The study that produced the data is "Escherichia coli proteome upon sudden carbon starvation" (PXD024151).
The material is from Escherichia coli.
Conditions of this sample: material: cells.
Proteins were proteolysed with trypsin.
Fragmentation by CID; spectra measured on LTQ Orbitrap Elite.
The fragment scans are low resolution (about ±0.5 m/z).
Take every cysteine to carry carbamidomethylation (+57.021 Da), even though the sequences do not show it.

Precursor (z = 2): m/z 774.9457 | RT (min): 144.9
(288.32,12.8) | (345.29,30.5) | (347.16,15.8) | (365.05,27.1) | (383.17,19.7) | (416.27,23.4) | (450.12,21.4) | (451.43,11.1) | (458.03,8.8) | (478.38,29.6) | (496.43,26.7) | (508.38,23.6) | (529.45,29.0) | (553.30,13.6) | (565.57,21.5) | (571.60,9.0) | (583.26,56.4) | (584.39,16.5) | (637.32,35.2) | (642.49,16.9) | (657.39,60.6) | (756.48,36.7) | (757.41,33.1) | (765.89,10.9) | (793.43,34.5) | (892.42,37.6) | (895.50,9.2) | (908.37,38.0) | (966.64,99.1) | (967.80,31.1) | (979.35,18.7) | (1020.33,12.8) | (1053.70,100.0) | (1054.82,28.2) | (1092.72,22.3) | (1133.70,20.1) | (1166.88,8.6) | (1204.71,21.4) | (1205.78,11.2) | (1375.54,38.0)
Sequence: [Gln->pyro-Glu]-QPSSLSPLVQLAGIR
How sure: 0.99
Mods: cyclisation to pyroglutamate on the N-terminus
Monoisotopic mass: 1547.8671 Da
Error: +6.3 ppm
Explained intensity: 69%
Bonds covered: 9 of 14
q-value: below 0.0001
Protein's organism: Escherichia coli
Order taken from the database: Q1-S4, P7-L8, I14-R15
Assigned peaks:
y2 288.32
y3 345.29
y4 416.27
y5 529.45
y6 657.39
y7 756.48
y9 966.64
y10 1053.70
y11 1166.88
b4 383.17
b5 496.43
b6 583.26
b8 793.43
b9 892.42
b11 1133.70
b12 1204.71
b4-H2O 365.05
b5-H2O 478.38
p-H2O²⁺ 765.89
b6 13C 584.39
y9 13C 967.80
y10 13C 1054.82
b12 13C 1205.78